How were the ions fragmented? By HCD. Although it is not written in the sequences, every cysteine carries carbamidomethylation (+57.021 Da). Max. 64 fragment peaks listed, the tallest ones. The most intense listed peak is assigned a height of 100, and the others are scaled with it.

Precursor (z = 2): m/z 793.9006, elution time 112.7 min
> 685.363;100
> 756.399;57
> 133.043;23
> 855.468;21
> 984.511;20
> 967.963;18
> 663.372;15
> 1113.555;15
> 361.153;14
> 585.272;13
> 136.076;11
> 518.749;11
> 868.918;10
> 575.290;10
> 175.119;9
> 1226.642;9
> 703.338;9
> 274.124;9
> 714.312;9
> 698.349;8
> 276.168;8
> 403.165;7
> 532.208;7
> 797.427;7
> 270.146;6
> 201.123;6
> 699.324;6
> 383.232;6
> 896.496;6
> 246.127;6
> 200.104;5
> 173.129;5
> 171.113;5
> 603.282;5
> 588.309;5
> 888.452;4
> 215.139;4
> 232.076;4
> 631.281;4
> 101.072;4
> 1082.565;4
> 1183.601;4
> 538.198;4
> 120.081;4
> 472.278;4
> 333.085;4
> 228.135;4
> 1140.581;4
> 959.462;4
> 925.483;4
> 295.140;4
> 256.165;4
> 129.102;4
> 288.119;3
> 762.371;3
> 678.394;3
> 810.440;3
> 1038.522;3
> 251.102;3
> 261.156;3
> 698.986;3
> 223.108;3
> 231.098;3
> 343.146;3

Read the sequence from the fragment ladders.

Neutral mass 1585.787 Da (precursor m/z 793.9006, 2+).

y-ion ladder, read starting at the C-terminus, from H2O plus a proton (19.018):
y1 175.119: +156.101 = R
y2 276.168: +101.049 = T
y 588.309: +312.141 = residues left unassigned
y 685.363: +97.054 = P
y 756.399: +71.036 = A
y 855.468: +99.069 = V
y 984.511: +129.043 = E
y 1113.555: +129.044 = E
y 1226.642: +113.087 = L/I
From: last y ion; to: whole peptide (MH+); difference: 360.15 = residues left unassigned

The b ladder begins at 1.007 (a proton) and is read from the N-terminus:
b2 201.123: +200.116 = maybe L/I + S, or T + V; order not shown
b3 361.153: +160.030 = C(+57.02)
b5 603.282: +242.129 = maybe E + L/I, or K + N; order not shown

Combined: [gap 200.116]CLEEVAP[gap 312.141]TR. These steps give only the mass of each gap. L = Leu or Ile.

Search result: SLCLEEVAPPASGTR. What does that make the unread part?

The gap of 200.116 is SL, calculated 200.116.
The gap of 312.141 is PASG, calculated 312.143.
The peptide's calculated mass is 1585.777 Da.

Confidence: 99%
Peak annotations: 133.043 (imm C(cam)), 171.113 (internal VA), 173.129 (a2), 175.119 (y1), 201.123 (b2), 246.127 (internal LC-CO), 274.124 (internal LC), 276.168 (y2), 343.146 (b3-H2O), 361.153 (b3), 403.165 (internal CLE), 532.208 (internal CLEE), 575.290 (a5), 585.272 (b5-H2O), 588.309 (y6), 603.282 (b5), 685.363 (y7), 714.312 (b6-H2O), 756.399 (y8), 855.468 (y9), 984.511 (y10), 1113.555 (y11), 1226.642 (y12)